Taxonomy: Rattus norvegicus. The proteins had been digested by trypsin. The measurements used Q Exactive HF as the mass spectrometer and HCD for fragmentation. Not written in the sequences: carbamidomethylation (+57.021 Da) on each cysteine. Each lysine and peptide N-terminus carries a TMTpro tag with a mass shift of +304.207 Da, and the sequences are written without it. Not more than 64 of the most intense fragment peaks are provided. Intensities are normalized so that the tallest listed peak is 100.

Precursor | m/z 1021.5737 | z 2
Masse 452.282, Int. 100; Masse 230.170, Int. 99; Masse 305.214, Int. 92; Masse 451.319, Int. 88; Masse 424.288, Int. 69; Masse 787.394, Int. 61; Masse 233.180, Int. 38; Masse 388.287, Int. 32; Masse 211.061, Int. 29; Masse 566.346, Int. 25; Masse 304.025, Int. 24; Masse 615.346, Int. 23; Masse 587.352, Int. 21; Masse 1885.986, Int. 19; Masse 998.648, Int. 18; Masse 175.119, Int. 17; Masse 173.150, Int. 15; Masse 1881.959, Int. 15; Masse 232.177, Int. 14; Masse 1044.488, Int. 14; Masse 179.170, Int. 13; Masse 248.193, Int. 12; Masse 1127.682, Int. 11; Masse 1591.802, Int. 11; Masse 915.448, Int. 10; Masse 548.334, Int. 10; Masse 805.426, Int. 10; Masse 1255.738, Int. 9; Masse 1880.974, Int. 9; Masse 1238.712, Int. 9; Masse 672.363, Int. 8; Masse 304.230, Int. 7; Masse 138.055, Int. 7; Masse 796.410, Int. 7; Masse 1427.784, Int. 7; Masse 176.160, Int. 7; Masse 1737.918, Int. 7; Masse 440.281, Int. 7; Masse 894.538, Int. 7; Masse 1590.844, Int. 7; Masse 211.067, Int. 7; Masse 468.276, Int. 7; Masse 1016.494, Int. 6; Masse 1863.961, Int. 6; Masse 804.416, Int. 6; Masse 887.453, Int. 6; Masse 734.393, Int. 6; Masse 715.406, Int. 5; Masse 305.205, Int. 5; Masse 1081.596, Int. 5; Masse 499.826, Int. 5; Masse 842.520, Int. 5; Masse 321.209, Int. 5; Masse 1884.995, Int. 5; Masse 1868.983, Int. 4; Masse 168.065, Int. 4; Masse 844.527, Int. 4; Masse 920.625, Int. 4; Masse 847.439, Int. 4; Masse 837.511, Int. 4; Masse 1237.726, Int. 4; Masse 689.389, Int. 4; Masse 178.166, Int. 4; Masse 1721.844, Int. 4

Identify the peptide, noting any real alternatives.
- FYGDQEKDK	99%

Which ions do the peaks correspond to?
305.214 cleaved tag; 424.288 a1; 451.319 y1; 452.282 b1; 548.334 y2-H2O; 566.346 y2; 587.352 a2; 615.346 b2; 672.363 b3; 787.394 b4; 796.410 b8(2+); 887.453 a5; 915.448 b5; 998.648 y3; 1016.494 a6; 1044.488 b6; 1127.682 y4; 1237.726 y5-H2O; 1238.712 y5-NH3; 1255.738 y5; 1427.784 y7; 1590.844 y8; 1591.802 b8